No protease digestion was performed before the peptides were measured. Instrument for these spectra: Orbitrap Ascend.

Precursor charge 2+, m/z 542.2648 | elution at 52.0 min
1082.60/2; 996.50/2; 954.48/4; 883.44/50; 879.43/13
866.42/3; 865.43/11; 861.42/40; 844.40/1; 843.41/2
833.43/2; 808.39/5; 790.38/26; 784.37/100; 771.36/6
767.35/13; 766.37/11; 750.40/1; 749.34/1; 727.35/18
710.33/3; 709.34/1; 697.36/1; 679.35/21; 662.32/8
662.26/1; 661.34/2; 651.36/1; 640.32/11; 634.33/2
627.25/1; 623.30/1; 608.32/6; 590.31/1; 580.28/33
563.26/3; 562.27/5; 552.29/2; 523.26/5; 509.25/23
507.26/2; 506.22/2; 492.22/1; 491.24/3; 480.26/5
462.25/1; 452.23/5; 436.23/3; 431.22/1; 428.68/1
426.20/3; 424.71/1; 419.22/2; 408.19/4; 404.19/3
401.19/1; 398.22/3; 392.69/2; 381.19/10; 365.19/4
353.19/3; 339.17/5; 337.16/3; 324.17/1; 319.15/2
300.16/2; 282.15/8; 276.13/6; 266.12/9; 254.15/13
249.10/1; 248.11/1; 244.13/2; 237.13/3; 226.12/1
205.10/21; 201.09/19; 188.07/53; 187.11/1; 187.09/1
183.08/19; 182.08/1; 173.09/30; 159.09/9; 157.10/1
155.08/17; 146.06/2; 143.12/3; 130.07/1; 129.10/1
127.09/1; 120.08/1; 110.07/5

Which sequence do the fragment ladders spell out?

The 2+ precursor ion, m/z 542.2648, has neutral mass 1082.515 Da.

y series | from C-terminus | start H2O + H+ (19.018):
y1 205.10: +186.08 = W
y2 276.13: +71.03 = A
y3 404.19: +128.06 = Q
y5 640.32: +236.13 = a gap that could be H + V
y6 727.35: +87.03 = S
y7 784.37: +57.02 = G
y8 883.44: +99.07 = V
y9 954.48: +71.04 = A
The whole peptide (MH+) lies 129.04 above the last y ion, matching E

The b ions, taken from the N-terminus, build up from a proton (1.007):
b2 201.09: +200.08 = a gap that could be A + E
b3 300.16: +99.07 = V
b ion 808.39: +508.23 = a stretch of undetermined residues
b ion 879.43: +71.04 = A
Interval from the last b ion to the full peptide (MH+ less H2O): 186.08 = W

These steps get as far as EAVGS{236.13}QAW, leaving the gaps open.

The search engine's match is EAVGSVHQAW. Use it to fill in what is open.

VH accounts for the 236.13 gap (calc. 236.127).
Peptide mass: 1082.515 Da (calculated).

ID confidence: firm, 99%
Identified fragments:
mz,ion
110.07,H immonium
129.10,VG-CO internal
157.10,VG internal
159.09,W immonium
173.09,a2+
183.08,b2-H2O+
187.09,y1-H2O+
187.11,SV internal
201.09,b2+
205.10,y1+
226.12,VGS-H2O internal
237.13,VH internal
244.13,VGS internal
266.12,HQ internal
276.13,y2+
282.15,b3-H2O+
300.16,b3+
324.17,SVH internal
337.16,HQA internal
339.17,b4-H2O+
365.19,VHQ internal
381.19,GSVH internal
392.69,y7++
404.19,y3+
426.20,b5-H2O+
431.22,b9-H2O++
436.23,VHQA internal
452.23,SVHQ internal
623.30,y5-NH3+
640.32,y5+
662.32,b7-H2O+
709.34,y6-H2O+
710.33,y6-NH3+
727.35,y6+
766.37,y7-H2O+
767.35,y7-NH3+
784.37,y7+
790.38,b8-H2O+
808.39,b8+
861.42,b9-H2O+
865.43,y8-H2O+
866.42,y8-NH3+
879.43,b9+
883.44,y8+
954.48,y9+